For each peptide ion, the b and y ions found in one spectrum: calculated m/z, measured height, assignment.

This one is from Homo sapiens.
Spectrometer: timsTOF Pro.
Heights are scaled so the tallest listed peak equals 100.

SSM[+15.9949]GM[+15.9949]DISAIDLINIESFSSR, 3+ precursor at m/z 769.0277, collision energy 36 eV
• 262.151;42 "y2"
• 322.107;48 "b3"
• 349.183;41 "y3"
• 496.251;68 "y4"
• 526.164;42 "b5"
• 526.772;39 "y9^2"
• 583.283;100 "y5"
• 641.191;88 "b6"
• 712.326;74 "y6"
• 754.275;59 "b7"
• 776.404;41 "y14^2"
• 825.410;88 "y7"
• 841.307;19 "b8"
• 912.344;71 "b9"
• 939.453;39 "y8"
• 1025.428;47 "b10"
• 1052.537;30 "y9"
• 1140.455;20 "b11"
• 1165.621;12 "y10"
• 1253.539;38 "b12"
• 1280.648;59 "y11"
• 1366.623;17 "b13"

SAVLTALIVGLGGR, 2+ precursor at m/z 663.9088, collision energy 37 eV
• 232.140;25 "y2"
• 258.145;26 "b3"
• 289.162;38 "y3"
• 371.229;18 "b4"
• 402.246;7 "y4"
• 459.267;60 "y5"
• 472.277;12 "b5"
• 543.314;23 "b6"
• 558.336;68 "y6"
• 656.398;44 "b7"
• 671.420;100 "y7"
• 769.482;16 "b8"
• 784.504;85 "y8"
• 855.541;67 "y9"
• 956.589;54 "y10"
• 1069.673;38 "y11"
• 1168.741;12 "y12"

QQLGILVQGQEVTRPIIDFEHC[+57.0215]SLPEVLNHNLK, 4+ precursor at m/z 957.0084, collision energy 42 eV
• 257.124;80 "b2"
• 370.208;52 "b3"
• 427.230;61 "b4"
• 540.314;100 "b5"
• 1063.589;85 "y9"
• 1138.081;33 "y19^2"

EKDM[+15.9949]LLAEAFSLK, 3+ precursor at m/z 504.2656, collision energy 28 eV
• 260.197;56 "y2"
• 347.229;52 "y3"
• 494.297;35 "y4"
• 520.207;67 "b4"
• 565.334;90 "y5"
• 633.291;78 "b5"
• 694.377;49 "y6"
• 746.375;14 "b6"
• 765.414;98 "y7"
• 817.412;100 "b7"
• 878.498;70 "y8"

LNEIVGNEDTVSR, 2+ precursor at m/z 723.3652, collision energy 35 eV
• 228.134;16 "b2"
• 262.151;12 "y2"
• 357.177;100 "b3"
• 361.219;10 "y3"
• 462.267;35 "y4"
• 470.261;42 "b4"
• 569.329;27 "b5"
• 577.294;22 "y5"
• 626.351;14 "b6"
• 706.337;29 "y6"
• 820.380;27 "y7"
• 869.436;13 "b8"
• 877.401;75 "y8"
• 976.469;53 "y9"
• 1089.553;21 "y10"
• 1218.596;10 "y11"
• 1332.639;12 "y12"

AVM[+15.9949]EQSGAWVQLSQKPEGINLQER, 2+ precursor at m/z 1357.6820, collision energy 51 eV
• 304.162;31 "y2"
• 575.249;100 "b5"
• 659.347;74 "y5"
• 976.419;69 "b9"
• 1055.548;13 "y9"
• 1398.734;13 "y12"

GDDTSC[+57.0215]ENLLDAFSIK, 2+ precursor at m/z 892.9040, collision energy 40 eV
• 260.197;48 "y2"
• 288.083;74 "b3"
• 347.229;42 "y3"
• 389.130;50 "b4"
• 476.162;36 "b5"
• 494.297;73 "y4"
• 565.334;90 "y5"
• 636.193;47 "b6"
• 680.361;85 "y6"
• 765.236;26 "b7"
• 793.445;100 "y7"
• 879.279;24 "b8"
• 906.529;18 "y8"
• 992.363;41 "b9"
• 1020.572;46 "y9"
• 1105.447;18 "b10"
• 1149.615;38 "y10"
• 1220.474;17 "b11"
• 1291.511;34 "b12"
• 1309.646;20 "y11"
• 1396.678;26 "y12"
• 1438.579;21 "b13"
• 1525.611;41 "b14"

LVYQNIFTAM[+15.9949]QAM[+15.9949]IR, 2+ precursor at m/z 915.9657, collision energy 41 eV
• 213.160;45 "b2"
• 288.203;43 "y2"
• 376.223;43 "b3"
• 435.238;69 "y3"
• 504.282;44 "b4"
• 506.276;42 "y4"
• 618.325;100 "b5"
• 634.334;10 "y5"
• 731.409;49 "b6"
• 781.370;46 "y6"
• 852.407;23 "y7"
• 878.477;10 "b7"
• 953.454;27 "y8"
• 1100.523;63 "y9"
• 1197.597;35 "b10"
• 1213.607;10 "y10"
• 1327.650;30 "y11"

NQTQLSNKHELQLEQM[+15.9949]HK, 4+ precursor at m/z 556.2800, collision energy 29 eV
• 243.109;65 "b2"
• 284.172;47 "y2"
• 344.156;32 "b3"
• 344.658;45 "y5^2"
• 401.200;6 "y6^2"
• 431.207;74 "y3"
• 465.229;42 "y7^2"
• 526.268;23 "b9^2"
• 559.266;48 "y4"
• 585.299;81 "b5"
• 586.292;30 "y9^2"
• 590.789;25 "b10^2"
• 647.331;28 "b11^2"
• 654.822;52 "y10^2"
• 688.308;100 "y5"
• 718.869;37 "y11^2"
• 767.902;33 "b13^2"
• 775.891;33 "y12^2"
• 801.392;36 "y6"
• 819.407;31 "y13^2"
• 832.424;30 "b14^2"
• 875.949;35 "y14^2"
• 929.451;22 "y7"
• 939.978;53 "y15^2"
• 1042.535;23 "y8"
• 1171.578;28 "y9"
• 1308.636;6 "y10"

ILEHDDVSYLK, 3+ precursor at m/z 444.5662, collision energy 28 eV
• 260.197;42 "y2"
• 423.260;28 "y3"
• 488.740;100 "y8^2"
• 510.292;34 "y4"
• 553.262;38 "y9^2"
• 608.304;8 "b5"
• 609.361;13 "y5"
• 609.804;41 "y10^2"
• 723.331;19 "b6"
• 724.388;47 "y6"
• 839.415;28 "y7"
• 976.473;18 "y8"

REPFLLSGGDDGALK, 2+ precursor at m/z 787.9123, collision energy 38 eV
• 260.197;62 "y2"
• 286.151;38 "b2"
• 331.234;48 "y3"
• 383.204;53 "b3"
• 388.255;54 "y4"
• 503.282;75 "y5"
• 530.272;65 "b4"
• 618.309;38 "y6"
• 643.356;100 "b5"
• 675.331;24 "y7"
• 732.352;25 "y8"
• 756.440;50 "b6"
• 819.384;34 "y9"
• 843.472;31 "b7"
• 900.494;37 "b8"
• 932.468;35 "y10"
• 957.515;39 "b9"
• 1045.552;18 "y11"
• 1072.542;47 "b10"
• 1187.569;31 "b11"
• 1244.591;16 "b12"
• 1289.674;20 "y13"
• 1315.628;31 "b13"
• 1428.712;37 "b14"